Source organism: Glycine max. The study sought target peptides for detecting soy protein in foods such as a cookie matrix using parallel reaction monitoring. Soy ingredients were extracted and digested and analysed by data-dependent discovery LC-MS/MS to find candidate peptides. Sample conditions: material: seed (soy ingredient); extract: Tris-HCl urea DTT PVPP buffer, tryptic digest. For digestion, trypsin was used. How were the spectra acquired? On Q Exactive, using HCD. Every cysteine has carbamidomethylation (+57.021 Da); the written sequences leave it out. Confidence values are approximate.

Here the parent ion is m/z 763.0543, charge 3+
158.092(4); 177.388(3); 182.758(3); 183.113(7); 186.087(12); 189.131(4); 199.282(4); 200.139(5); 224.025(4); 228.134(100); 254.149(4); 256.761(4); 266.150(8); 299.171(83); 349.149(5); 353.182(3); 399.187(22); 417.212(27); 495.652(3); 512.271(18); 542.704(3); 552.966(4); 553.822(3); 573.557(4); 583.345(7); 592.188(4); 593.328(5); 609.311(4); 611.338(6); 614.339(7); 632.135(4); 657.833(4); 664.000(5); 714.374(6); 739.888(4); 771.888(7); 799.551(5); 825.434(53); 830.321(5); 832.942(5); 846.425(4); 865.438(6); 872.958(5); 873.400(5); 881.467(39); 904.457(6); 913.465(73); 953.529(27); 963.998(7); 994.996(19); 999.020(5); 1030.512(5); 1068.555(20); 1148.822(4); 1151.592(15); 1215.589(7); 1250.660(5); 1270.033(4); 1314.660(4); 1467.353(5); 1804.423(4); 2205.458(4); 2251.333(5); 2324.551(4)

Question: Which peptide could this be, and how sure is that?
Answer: {"INAYPSVDLVM(ox)DKPNGPVWR": "99%"}

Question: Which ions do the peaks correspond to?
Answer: y1-NH3+ 158.09, int NA 186.09, a2+ 200.14, b2+ 228.13, int GPV 254.15, b3+ 299.17, int NAY 349.15, int PSVD 399.19, int PSVDL 512.27, int PSVDLV 611.34, y5+ 614.34, y11++ 657.83, y12++ 714.37, y13-CH4SO++ 739.89, y13++ 771.89, y7+ 825.43, y16-CH4SO++ 881.47, y16-H2O++ 904.46, y16++ 913.47, y8+ 953.53, y17++ 995.00, y18++ 1030.51, y9+ 1068.56, y10-CH4SO+ 1151.59, y10+ 1215.59, y11-CH4SO+ 1250.66, y11+ 1314.66